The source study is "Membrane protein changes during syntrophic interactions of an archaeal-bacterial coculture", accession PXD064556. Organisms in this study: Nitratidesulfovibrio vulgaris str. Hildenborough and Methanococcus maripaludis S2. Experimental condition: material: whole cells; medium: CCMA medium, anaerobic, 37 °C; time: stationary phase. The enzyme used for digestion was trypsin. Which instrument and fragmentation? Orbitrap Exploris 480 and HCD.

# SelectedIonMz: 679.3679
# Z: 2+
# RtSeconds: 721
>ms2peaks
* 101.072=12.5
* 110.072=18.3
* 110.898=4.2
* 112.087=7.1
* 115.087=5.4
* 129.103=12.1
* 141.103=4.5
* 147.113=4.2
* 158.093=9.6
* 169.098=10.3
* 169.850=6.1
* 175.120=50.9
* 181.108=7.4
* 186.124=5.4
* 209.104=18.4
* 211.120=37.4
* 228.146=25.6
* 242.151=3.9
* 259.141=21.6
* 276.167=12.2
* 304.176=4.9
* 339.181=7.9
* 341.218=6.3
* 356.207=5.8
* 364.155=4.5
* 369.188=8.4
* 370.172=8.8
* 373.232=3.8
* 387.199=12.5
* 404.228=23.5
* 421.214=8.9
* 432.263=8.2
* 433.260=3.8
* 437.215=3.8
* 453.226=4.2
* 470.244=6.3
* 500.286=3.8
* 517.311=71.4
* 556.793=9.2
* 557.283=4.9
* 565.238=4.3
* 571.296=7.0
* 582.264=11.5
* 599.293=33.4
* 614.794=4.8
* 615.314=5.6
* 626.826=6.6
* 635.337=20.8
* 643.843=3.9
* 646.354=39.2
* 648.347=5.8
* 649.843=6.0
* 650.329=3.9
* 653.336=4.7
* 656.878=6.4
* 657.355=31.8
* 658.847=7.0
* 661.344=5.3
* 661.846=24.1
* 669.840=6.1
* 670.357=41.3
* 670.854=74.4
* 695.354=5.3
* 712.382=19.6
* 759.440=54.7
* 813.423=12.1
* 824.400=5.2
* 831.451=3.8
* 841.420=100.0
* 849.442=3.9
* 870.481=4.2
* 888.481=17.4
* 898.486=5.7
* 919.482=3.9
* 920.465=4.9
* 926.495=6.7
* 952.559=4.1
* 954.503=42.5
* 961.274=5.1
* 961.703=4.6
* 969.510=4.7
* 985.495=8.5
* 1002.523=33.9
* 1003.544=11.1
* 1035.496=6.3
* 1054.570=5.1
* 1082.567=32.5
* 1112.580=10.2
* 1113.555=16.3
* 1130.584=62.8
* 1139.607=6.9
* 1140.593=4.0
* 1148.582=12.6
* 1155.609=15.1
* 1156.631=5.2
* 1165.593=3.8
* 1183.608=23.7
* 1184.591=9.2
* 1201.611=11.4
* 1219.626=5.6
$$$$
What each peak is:
- 841.420: b7
- 670.854: p-17^2
- 517.311: y4
- 1130.584: y9
- 759.440: y6
- 175.120: y1
- 954.503: b8
- 670.357: p-18^2
- 646.354: y5
- 211.120: b2-17
- 1002.523: y8
- 599.293: b5
- 1082.567: b9
- 228.146: b2
- 1183.608: b10
- 404.228: y3
- 259.141: y2-17
- 635.337: y10-17^2
- 712.382: b6
- 888.481: y7
- 1113.555: y9-17
- 1155.609: a10
- 387.199: y3-17
- 101.072: immonium Q
- 276.167: y2
- 813.423: a7
- 582.264: b5-17
- 1112.580: y9-18
- 158.093: y1-17
- 556.793: y9-18^2
- 421.214: b7^2
- 985.495: y8-17
- 339.181: b3-17
- 112.087: immonium R-17
- 571.296: a5
- 470.244: b4
- 356.207: b3
- 695.354: b6-17
- 824.400: b7-17
- 1054.570: a9
- 557.283: y9-17^2
- 453.226: b4-17
- 870.481: y7-18
- 242.151: internal IQ
- 643.843: y10^2
- 500.286: y4-17
- 1165.593: b10-18
Rank 1: ARQNEIEIQTR
P(correct): 99%
Elemental formula: C55H96N20O20
Matched intensity: 73%
Source protein: Flagellar assembly factor FliW (fliW, Q72EP7)
Protein's organism: Nitratidesulfovibrio vulgaris
Residues the ladder does not order: none